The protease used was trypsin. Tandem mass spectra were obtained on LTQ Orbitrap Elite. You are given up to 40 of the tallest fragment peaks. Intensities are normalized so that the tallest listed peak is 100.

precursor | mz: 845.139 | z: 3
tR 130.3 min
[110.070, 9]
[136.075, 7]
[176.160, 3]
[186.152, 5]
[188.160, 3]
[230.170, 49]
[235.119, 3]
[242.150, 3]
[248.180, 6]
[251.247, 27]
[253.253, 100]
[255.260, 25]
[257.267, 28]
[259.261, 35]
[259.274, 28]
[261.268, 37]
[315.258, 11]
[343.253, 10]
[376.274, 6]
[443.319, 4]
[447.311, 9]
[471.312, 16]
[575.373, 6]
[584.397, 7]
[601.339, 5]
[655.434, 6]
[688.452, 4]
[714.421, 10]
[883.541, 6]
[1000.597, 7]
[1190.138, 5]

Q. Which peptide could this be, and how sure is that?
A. (+229.16)-LQIALDESYRDPTNLQAK(+229.16) - 0.99

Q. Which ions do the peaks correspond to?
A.
- imm. Y, 136.08
- whole tag, 230.17
- a1, 315.26
- b1, 343.25
- y1, 376.27
- a2, 443.32
- y2, 447.31
- b2, 471.31
- y3, 575.37
- b3, 584.40
- b4, 655.43
- y4, 688.45
- b6, 883.54
- y7, 1000.60